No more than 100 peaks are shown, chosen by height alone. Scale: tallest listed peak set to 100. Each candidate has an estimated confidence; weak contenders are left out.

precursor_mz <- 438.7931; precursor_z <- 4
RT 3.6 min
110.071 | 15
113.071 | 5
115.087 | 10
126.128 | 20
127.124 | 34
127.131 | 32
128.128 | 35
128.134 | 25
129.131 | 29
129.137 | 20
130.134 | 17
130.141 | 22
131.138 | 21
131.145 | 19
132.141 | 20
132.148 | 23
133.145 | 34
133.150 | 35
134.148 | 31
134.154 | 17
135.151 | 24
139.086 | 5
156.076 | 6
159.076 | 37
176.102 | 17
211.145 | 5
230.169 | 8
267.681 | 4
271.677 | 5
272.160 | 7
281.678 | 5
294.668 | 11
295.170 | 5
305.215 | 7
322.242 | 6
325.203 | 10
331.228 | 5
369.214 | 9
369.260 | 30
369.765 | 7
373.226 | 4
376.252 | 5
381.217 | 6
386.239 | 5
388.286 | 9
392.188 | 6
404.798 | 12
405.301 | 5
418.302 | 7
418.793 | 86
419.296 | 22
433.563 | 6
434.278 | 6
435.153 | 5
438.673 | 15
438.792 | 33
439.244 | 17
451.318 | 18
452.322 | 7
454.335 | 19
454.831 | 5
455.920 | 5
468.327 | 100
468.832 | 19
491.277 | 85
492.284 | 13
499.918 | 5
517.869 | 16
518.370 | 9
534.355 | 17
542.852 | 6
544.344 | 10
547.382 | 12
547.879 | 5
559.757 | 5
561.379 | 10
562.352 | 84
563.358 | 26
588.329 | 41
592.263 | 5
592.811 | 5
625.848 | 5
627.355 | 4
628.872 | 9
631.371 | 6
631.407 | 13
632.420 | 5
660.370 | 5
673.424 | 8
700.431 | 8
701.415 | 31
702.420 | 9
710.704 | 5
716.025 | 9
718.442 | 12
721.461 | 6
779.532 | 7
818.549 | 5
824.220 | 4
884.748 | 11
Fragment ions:
mz,ion
451.318,y1 +K(tmtpro)
534.355,y2 +T(-h2o)
267.681,y2^2+
631.407,y3 +P
718.442,y4 +S
369.260,b1^2+ +(tmtpro)-K(tmtpro)
418.793,b2^2+ +V
468.327,b3^2+ +V
561.379,b5^2+ +VS
700.431,y4-18
701.415,y4-17
438.792,prec^4+
305.215,whole tag
126.128,reporter ion
127.124,reporter ion
127.131,reporter ion
128.128,reporter ion
128.134,reporter ion
129.131,reporter ion
129.137,reporter ion
130.134,reporter ion
130.141,reporter ion
131.138,reporter ion
131.145,reporter ion
132.141,reporter ion
132.148,reporter ion
133.145,reporter ion
133.150,reporter ion
134.148,reporter ion
134.154,reporter ion
135.151,reporter ion
369.765,b1^2+ iso1
419.296,b2^2+ iso1
452.322,y1 iso1
468.832,b3^2+ iso1
702.420,y4-17 iso1
Top hit: (tmtpro)-K(tmtpro)VVVSPT(-h2o)K(tmtpro) 0.90
Chemical formula: C63[13C]21H145N13[15N]6O19 | Precursor mass error: -3.3 ppm | Protein: Nucleolin (NCL, P19338) | Position in protein: 63-70 | Taxon: Homo sapiens

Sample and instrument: The biological material was derived from Homo sapiens. Experimental condition: run type: fraction series; material: spinal cord tissue; extract: high-pH reversed-phase peptide fraction; fraction: 43. Protease: trypsin. Acquisition details: instrument Orbitrap Astral, fragmentation HCD.